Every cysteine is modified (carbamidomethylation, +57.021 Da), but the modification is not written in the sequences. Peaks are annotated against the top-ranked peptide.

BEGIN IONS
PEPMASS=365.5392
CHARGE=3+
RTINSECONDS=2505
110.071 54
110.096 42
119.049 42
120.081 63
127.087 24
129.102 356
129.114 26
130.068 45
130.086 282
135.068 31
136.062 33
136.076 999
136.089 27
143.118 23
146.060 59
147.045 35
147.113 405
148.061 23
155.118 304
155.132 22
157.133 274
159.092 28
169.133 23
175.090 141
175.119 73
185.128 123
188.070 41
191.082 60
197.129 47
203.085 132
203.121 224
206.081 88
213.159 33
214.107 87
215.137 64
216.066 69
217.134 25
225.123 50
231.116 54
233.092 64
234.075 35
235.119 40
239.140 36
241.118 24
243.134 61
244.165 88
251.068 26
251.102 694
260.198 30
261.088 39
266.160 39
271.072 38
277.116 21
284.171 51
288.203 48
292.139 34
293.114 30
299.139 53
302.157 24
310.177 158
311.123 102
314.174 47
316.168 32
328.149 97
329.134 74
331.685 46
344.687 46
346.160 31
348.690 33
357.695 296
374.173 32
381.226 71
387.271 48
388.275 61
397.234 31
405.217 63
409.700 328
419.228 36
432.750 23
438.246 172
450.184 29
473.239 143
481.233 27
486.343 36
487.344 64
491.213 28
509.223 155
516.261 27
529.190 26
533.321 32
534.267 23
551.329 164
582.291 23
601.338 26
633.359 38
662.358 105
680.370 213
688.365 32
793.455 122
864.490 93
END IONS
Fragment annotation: 147.11 (y1) | 284.17 (y2) | 381.23 (y3) | 438.25 (y4) | 551.33 (y5) | 680.37 (y6) | 793.46 (y7) | 397.23 (y7^2) | 864.49 (y8) | 432.75 (y8^2) | 231.12 (b2) | 302.16 (b3) | 129.10 (y1-H2O) | 130.09 (y1-NH3) | 266.16 (y2-H2O) | 662.36 (y6-H2O) | 331.69 (y6-H2O^2) | 203.12 (a2) | 292.14 (internal-GPH) | 316.17 (internal-MAL) | 110.07 (immonium H)
Assignment: VMALELGPHK
Estimated confidence: almost certain, 99%
Theoretical neutral mass: 1093.5954 Da | Precursor error: +0.3 ppm | Bond coverage: 8 of 9 | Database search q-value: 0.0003 | Measured neutral mass: 1093.596 Da | Stretches of unproven order: V1-M2

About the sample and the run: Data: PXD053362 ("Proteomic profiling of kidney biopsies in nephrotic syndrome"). Derived from Homo sapiens. Proteolytic enzyme: trypsin. Measured on Orbitrap Exploris 480 (HCD).